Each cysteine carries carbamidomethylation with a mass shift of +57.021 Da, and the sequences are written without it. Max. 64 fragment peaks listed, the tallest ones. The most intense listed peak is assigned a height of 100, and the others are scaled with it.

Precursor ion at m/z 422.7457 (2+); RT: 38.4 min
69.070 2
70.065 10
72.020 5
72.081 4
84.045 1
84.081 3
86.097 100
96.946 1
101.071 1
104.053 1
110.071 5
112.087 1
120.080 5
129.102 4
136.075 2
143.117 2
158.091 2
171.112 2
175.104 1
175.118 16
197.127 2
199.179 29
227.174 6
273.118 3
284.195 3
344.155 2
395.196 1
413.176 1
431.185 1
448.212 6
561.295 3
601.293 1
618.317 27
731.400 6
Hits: {"ILGLSADR": 0.99}
Modified residues: none; Monoisotopic mass: 843.4814 Da; Precursor mass error: -5.4 ppm; Intensity explained: 81%; Bonds covered: 5 of 7; Protein: histidine kinase (NITMOv2_1112, A0A0K2G9B4); Taxon: Nitrospira moscoviensis; Order taken from the database: S5-D7
Assignments: 86.10 -> immonium L/I, 112.09 -> immonium R-17, 143.12 -> internal LG-28, 158.09 -> y1-17, 171.11 -> internal LG, 175.12 -> y1, 199.18 -> a2, 227.17 -> b2, 273.12 -> y2-17, 284.20 -> b3, 344.16 -> y3-17, 431.19 -> y4-17, 448.21 -> y4, 561.30 -> y5, 601.29 -> y6-17, 618.32 -> y6, 731.40 -> y7

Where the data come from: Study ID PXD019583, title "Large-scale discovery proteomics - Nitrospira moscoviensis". Organism: Nitrospira moscoviensis. Recorded for this sample: run type: fraction series; strain: M-1; genome: NZ_CP011801.1; material: cells; medium: NOB mineral salts medium with nitrite; setting: membrane bioreactor, steady state; extract: soluble protein fraction, high pH reversed-phase fractionated; fraction: high pH fraction 5. The proteins had been digested by trypsin. The mass spectrometer was Q Exactive.